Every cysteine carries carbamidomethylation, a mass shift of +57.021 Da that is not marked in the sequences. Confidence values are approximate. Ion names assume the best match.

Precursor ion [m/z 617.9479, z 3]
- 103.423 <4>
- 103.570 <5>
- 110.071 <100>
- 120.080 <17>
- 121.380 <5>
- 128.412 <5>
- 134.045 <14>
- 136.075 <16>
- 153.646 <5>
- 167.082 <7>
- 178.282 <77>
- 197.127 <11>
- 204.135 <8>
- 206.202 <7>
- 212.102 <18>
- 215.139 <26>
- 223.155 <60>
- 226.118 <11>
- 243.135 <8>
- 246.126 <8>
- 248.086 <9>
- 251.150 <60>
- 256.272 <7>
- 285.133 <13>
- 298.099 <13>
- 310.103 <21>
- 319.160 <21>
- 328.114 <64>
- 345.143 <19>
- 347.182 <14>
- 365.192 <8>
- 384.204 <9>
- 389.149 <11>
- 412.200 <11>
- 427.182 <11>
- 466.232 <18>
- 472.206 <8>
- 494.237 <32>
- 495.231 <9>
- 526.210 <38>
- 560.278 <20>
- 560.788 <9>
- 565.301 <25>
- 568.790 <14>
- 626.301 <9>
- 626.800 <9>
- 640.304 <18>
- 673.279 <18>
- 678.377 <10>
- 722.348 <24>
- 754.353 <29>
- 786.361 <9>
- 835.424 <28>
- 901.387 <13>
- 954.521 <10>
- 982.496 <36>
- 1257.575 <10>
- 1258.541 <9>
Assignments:
- imm. H, 110.071
- y3-NH3, 328.114
- a2, 223.155
- b2, 251.150
- int HCID, 526.210
- b8, 982.496
- b4, 494.237
- b12^2+, 754.353
- b7, 835.424
- int EI-CO, 215.139
- b6, 722.348
- b9^2+, 560.278
- y3, 345.143
- int PN, 212.102
- b10^2+, 640.304
- imm. F, 120.080
- b3-H2O, 347.182
- y1, 134.045
- int FH, 285.133
- int HC, 298.099
- int CID, 389.149
- y2, 248.086
- b3, 365.192
- int EI, 243.135
- int NEID, 472.206
Matches:
#1 HLNEIDLFHCIDPND [99%]
Molecular formula: C80H118N22O27S | Calculated mass: 1850.8257 Da | Intensity explained: 62% | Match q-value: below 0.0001 | Protein match: Prostaglandin E synthase 3 (PTGES3, Q15185) | Precursor neutral mass: 1850.822 Da | Cleavage: one end was not made by the enzyme

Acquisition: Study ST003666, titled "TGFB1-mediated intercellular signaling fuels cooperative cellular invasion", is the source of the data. The origin of the sample is Homo sapiens. Conditioned media from leader and follower cultures; label-free LC-MS/MS proteomics on Orbitrap Fusion Lumos, searched against human UniProtKB/Swiss-Prot. Protein cleavage by trypsin. These are HCD spectra acquired on Thermo Orbitrap Fusion Lumos Tribrid.